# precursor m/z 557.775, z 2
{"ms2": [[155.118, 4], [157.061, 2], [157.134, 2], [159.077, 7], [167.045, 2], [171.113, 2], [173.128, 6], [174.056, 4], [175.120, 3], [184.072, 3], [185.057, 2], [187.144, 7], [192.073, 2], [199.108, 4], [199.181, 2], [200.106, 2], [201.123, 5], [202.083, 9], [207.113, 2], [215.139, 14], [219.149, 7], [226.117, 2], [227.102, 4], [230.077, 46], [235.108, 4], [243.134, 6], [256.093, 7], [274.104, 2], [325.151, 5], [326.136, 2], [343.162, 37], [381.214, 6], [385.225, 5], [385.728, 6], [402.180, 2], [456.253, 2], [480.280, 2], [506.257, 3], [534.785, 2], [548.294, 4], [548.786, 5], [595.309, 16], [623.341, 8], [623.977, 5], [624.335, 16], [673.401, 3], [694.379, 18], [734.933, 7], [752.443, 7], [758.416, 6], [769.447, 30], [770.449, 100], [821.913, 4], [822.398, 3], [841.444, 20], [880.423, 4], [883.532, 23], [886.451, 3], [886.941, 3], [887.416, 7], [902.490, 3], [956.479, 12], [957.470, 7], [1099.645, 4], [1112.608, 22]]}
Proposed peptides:
1) GTDFVDVYAK - 99%
Modified residues: none | Monoisotopic mass: 1113.5342 Da | Intensity explained: 17% | Backbone bonds with an ion: 6 of 9 | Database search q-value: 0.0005 | Neutral mass: 1113.535 Da | Order taken from the database: G1-T2, Y8-K10
Fragment annotation:
  381.214 y3
  480.280 y4
  595.309 y5
  694.379 y6
  841.444 y7
  956.479 y8
  159.077 b2
  274.104 b3
  201.123 y2-NH3
  256.093 b3-H2O

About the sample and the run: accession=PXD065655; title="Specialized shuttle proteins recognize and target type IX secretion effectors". Source species: Flavobacterium johnsoniae. Recorded for this sample: strain: CJ1827 (streptomycin-resistant derivative of ATCC 17061); material: cell lysate; medium: Casitone Yeast Extract (CYE); extract: anti-GFP co-immunoprecipitation after DSSO cross-linking. Digestion of the proteins employed trypsin. The peptides were measured on Q Exactive Plus. Fragment peaks have been charge-reduced to 1+ wherever their charge could be determined.